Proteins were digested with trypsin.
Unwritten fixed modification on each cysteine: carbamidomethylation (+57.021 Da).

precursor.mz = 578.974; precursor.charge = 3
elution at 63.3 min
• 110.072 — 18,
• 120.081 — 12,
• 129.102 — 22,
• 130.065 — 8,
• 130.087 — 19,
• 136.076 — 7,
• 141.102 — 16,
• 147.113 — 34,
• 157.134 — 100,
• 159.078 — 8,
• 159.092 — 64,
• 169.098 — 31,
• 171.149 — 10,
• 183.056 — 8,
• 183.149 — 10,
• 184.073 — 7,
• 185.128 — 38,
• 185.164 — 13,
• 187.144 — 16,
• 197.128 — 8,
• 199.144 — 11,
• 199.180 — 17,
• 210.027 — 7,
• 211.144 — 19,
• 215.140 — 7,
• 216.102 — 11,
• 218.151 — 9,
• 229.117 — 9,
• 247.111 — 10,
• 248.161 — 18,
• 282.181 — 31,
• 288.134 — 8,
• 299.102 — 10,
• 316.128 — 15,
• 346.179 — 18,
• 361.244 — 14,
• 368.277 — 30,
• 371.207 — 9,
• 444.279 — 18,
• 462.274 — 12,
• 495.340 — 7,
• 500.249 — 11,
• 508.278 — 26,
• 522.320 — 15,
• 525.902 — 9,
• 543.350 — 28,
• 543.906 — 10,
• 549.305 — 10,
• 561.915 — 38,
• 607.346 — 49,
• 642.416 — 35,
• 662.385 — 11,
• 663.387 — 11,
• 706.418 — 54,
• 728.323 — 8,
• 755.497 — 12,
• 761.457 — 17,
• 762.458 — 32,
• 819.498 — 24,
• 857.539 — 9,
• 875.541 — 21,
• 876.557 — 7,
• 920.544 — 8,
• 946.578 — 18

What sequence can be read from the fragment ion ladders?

From precursor m/z 578.974 and charge 3+, the neutral mass comes to 1733.900 Da.

Reading the y ions from the C-terminus, with water plus a proton (19.018) as the start:
y1 147.113: +128.095 = K
y2 248.161: +101.048 = T
y3 361.244: +113.083 = L/I
y4 508.278: +147.034 = M(+15.99)
y5 607.346: +99.068 = V
y6 706.418: +99.072 = V
y7 819.498: +113.080 = L/I
y8 920.544: +101.046 = T
The gap from the last y ion to the whole peptide (MH+) is 814.36, which corresponds to an unassigned stretch

b ladder as read from the N-terminus, with a proton (1.007) as the base:
b2 185.128: +184.121 = tentatively A + L/I, order unknown
b3 371.207: +186.079 = W
b4 500.249: +129.042 = E

Joining the ladders at b 500.249 and y 920.544: 315.12 = tentatively E + W, order unknown

Sequence with mass gaps: <gap 184.121>WE<gap 315.12>TLVVM[+15.9949]LTK. I and L are not distinguished.

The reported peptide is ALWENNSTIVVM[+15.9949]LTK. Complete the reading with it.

184.121 = AL (calculated 184.121)
315.12 = NNS (calculated 315.118)
The peptide's calculated mass is 1733.902 Da.

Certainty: 99%
Explained peaks: 147.11 is y1, 248.16 is y2, 361.24 is y3, 508.28 is y4, 607.35 is y5, 706.42 is y6, 819.50 is y7, 920.54 is y8, 185.13 is b2, 371.21 is b3, 500.25 is b4, 129.10 is y1-H2O, 130.09 is y1-NH3, 444.28 is y4-CH4SO, 543.35 is y5-CH4SO, 642.42 is y6-CH4SO, 755.50 is y7-CH4SO, 157.13 is a2, 346.18 is internal VVM[+15.9949], 159.09 is imm. W